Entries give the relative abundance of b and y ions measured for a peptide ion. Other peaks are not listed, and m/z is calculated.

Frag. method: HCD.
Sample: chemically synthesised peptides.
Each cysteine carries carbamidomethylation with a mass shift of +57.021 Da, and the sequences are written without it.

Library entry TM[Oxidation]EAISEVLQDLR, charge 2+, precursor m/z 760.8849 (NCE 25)
175.119 ... 8 = y1
249.090 ... 46 = b2
288.203 ... 19 = y2
378.133 ... 33 = b3
403.230 ... 16 = y3
449.170 ... 73 = b4
531.289 ... 23 = y4
562.254 ... 34 = b5
644.373 ... 30 = y5
649.286 ... 5 = b6
710.361 ... 3 = y12++
743.441 ... 21 = y6
778.329 ... 5 = b7
872.484 ... 19 = y7
877.397 ... 8 = b8
959.516 ... 100 = y8
990.481 ... 4 = b9
1072.600 ... 36 = y9
1118.540 ... 2 = b10
1143.637 ... 19 = y10
1233.567 ... 2 = b11
1272.679 ... 35 = y11

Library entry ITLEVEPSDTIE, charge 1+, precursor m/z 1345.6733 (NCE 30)
215.139 ... 19 = b2
261.145 ... 7 = y2
457.266 ... 29 = b4
556.334 ... 15 = b5
661.304 ... 100 = y6
685.377 ... 11 = b6
790.346 ... 9 = y7

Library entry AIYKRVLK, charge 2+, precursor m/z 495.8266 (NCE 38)
147.113 ... 12 = y1
185.128 ... 14 = b2
260.197 ... 3 = y2
359.265 ... 2 = y3
403.766 ... 18 = y6++
460.308 ... 6 = y7++
515.366 ... 21 = y4
643.461 ... 32 = y5
731.456 ... 3 = b6
806.525 ... 100 = y6
844.540 ... 4 = b7
919.609 ... 4 = y7

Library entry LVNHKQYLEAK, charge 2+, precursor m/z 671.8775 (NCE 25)
147.113 ... 18 = y1
213.160 ... 13 = b2
218.150 ... 58 = y2
327.203 ... 8 = b3
347.193 ... 15 = y3
460.277 ... 7 = y4
464.262 ... 9 = b4
498.785 ... 2 = b8++
508.780 ... 17 = y8++
563.306 ... 12 = b9++
565.801 ... 100 = y9++
592.357 ... 13 = b5
598.825 ... 31 = b10++
615.336 ... 16 = y10++
623.340 ... 9 = y5
720.415 ... 9 = b6
751.398 ... 20 = y6
879.493 ... 25 = y7
883.478 ... 7 = b7
996.562 ... 11 = b8
1016.552 ... 17 = y8
1125.605 ... 43 = b9
1130.595 ... 16 = y9
1196.642 ... 12 = b10

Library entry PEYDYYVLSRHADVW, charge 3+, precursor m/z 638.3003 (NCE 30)
205.097 ... 86 = y1
227.103 ... 61 = b2
304.166 ... 21 = y2
390.166 ... 12 = b3
419.193 ... 2 = y3
492.257 ... 4 = y8++
505.193 ... 34 = b4
541.791 ... 2 = y9++
623.322 ... 4 = y10++
627.289 ... 5 = y5
643.806 ... 5 = b10++
668.256 ... 28 = b5
704.854 ... 7 = y11++
712.336 ... 10 = b11++
747.854 ... 14 = b12++
762.367 ... 9 = y12++
783.390 ... 6 = y6
805.368 ... 100 = b13++
831.320 ... 23 = b6
843.899 ... 31 = y13++
854.902 ... 21 = b14++
870.422 ... 25 = y7
908.420 ... 18 = y14++
930.388 ... 6 = b7
983.506 ... 31 = y8
1082.574 ... 11 = y9
1245.637 ... 4 = y10
1286.605 ... 2 = b10